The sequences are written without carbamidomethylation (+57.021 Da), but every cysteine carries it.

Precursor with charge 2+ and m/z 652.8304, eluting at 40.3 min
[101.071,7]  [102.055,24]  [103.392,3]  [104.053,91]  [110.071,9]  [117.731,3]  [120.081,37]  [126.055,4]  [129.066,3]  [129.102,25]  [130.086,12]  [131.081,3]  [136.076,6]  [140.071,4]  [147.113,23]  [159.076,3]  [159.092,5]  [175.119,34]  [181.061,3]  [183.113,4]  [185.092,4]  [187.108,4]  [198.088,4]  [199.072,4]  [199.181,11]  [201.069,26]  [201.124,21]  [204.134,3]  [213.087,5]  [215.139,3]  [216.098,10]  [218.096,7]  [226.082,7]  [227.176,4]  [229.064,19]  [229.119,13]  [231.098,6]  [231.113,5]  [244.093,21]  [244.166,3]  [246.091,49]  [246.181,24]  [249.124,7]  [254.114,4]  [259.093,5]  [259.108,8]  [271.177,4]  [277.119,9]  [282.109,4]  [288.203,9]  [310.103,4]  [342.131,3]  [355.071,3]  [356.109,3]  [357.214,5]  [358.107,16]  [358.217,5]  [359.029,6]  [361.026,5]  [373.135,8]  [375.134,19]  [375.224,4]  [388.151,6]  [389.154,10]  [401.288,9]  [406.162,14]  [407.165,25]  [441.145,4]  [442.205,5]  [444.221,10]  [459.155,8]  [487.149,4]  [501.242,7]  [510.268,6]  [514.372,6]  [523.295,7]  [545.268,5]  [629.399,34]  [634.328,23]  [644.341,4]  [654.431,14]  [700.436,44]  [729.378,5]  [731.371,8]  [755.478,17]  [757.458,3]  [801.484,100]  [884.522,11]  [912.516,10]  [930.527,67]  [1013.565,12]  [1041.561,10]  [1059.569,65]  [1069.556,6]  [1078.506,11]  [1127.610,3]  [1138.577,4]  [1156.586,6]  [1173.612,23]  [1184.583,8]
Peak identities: y1 +R at 175.119; y2 +L at 288.203; y3 +L at 401.288; y4 +L at 514.372; y5 +S[+27.9949] at 629.399; y6 +A at 700.436; y7 +T at 801.484; y8 +E at 930.527; y9 +E at 1059.569; y10 +N at 1173.612; b2 +MN at 246.091; b3 +E at 375.134; y2-NH3 at 271.177; y8-H2O at 912.516; y9-H2O at 1041.561; y10-NH3 at 1156.586; b2-NH3 at 229.064; b3-NH3 at 358.107; b4-NH3 at 487.149; a2 at 218.096; internal LL-CO at 199.181; internal S[+27.9949]L-CO at 201.124; internal ET-H2O at 213.087; internal NE-CO at 216.098; internal NE-H2O at 226.082; internal LL at 227.176; internal S[+27.9949]L at 229.119; internal ET at 231.098; internal NE at 244.093; internal EE at 259.093; internal NEE at 373.135; immonium E at 102.055; immonium M at 104.053
Candidate sequences:
1) MNEETAS[+27.9949]LLLR - 0.90
Formula: C54H93N15O20S | Calculated mass: 1303.6442 Da | Matched intensity: 58% | Bonds covered: 10 of 10 | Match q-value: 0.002

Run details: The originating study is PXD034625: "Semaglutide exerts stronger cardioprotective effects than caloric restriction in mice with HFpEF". The sample was prepared from Mus musculus. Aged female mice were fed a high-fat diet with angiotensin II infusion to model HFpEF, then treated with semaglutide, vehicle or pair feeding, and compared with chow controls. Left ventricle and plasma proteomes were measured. Sample details: material: blood plasma. Enzyme: trypsin. The technique used to fragment the peptides was HCD.